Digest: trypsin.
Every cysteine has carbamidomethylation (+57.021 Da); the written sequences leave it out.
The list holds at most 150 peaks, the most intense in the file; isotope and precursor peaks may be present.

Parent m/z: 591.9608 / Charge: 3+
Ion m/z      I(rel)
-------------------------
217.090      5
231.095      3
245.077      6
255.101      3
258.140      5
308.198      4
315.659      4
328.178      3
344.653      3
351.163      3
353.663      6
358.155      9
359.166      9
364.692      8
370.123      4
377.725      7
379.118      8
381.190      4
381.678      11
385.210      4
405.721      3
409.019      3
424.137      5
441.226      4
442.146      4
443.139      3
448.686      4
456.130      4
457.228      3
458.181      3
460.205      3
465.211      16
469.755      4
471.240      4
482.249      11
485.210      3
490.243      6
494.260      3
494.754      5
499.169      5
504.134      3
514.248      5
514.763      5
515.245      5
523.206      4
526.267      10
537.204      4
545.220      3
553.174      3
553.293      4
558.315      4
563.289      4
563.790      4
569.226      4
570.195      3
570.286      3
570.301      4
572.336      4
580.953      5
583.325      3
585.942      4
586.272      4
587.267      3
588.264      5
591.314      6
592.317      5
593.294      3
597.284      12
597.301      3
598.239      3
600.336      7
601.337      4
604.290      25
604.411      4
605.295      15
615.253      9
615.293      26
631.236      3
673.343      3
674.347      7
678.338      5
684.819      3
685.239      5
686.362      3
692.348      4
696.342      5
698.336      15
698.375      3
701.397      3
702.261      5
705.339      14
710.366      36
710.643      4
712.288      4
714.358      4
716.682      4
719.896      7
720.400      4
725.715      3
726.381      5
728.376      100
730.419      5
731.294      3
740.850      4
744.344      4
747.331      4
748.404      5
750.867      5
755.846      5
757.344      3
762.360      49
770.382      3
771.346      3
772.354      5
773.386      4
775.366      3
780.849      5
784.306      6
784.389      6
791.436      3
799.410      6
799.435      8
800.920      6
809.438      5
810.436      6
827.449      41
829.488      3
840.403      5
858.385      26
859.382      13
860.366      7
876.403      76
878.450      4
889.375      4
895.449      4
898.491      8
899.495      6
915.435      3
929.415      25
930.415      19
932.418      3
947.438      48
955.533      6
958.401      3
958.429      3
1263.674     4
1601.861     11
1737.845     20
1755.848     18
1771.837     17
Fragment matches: 245.08 [int. ED] | 258.14 [b2] | 344.65 [y6-NH3++] | 364.69 [b6++] | 381.68 [y7++] | 405.72 [b7-NH3++] | 441.23 [b8-NH3++] | 457.23 [int. EDLV] | 465.21 [y9-H2O++] | 471.24 [int. IEDL] | 482.25 [b4-H2O] | 490.24 [y4] | 515.25 [y10-NH3++] | 526.27 [b10-H2O++] | 587.27 [y5-NH3] | 597.28 [b5-H2O] | 604.29 [y5] | 605.30 [y5 iso1] | 615.29 [b5] | 698.34 [b13-H2O++] | 705.34 [y6] | 710.37 [b6-H2O] | 728.38 [b6] | 744.34 [y7-H2O] | 755.85 [b14-H2O++] | 762.36 [y7] | 809.44 [b7-H2O] | 827.45 [b7] | 858.39 [y8-H2O] | 859.38 [y8-H2O iso1] | 876.40 [y8] | 898.49 [b8] | 899.50 [b8 iso1] | 929.42 [y9-H2O] | 930.42 [y9-H2O iso1] | 947.44 [y9]
Proposed sequence: EKIEDLVANGTNEDVK
Posterior probability: 99%
Chemical formula: C74H124N20O30 | Monoisotopic mass: 1772.8792 Da | Bond coverage: 9 of 15 | Residues the ladder does not order: E1-K2, I3-D5, E13-K16